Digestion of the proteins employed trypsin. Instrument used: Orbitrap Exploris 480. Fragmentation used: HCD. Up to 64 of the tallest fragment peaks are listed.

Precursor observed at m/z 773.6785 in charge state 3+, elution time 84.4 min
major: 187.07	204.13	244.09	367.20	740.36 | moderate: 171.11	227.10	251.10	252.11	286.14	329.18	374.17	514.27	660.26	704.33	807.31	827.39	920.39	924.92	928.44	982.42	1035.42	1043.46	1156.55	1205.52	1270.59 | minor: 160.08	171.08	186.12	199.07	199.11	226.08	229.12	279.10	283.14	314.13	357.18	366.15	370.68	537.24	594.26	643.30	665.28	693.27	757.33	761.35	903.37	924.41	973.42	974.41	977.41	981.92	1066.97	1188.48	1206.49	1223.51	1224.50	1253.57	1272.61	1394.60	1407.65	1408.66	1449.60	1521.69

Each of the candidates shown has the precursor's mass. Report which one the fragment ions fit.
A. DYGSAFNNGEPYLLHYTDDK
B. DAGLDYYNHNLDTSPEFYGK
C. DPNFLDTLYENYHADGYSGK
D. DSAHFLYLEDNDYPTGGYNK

It's B: DAGLDYYNHNLDTSPEFYGK. Matched ions (b and y): 1 for A, 22 for B, 1 for C and 0 for D.

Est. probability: 0.99
Matched peaks:
244.09 b3
187.07 b2
204.13 y2
367.20 y3
740.36 y6
514.27 y4
928.44 y8
227.10 internal PE
286.14 internal GLD
1043.46 y9
1270.59 y11
374.17 internal PEF
329.18 a4
827.39 y7
252.11 internal NH
1156.55 y10
704.33 y12++
251.10 internal DY-CO
982.42 y16++ M+1
171.11 internal GL
186.12 y2-H2O
643.30 y5
357.18 b4
973.42 y16-NH3++
199.11 internal PE-CO
981.92 y16++
370.68 y6++
1408.66 y12 M+1
279.10 internal DY
1066.97 y18++
229.12 internal LD
537.24 internal PEFY
1407.65 y12
1521.69 y13
761.35 y13++
924.41 y15++
1253.57 y11-NH3
226.08 b3-H2O
314.13 internal SPE
903.37 b16++
366.15 internal NHN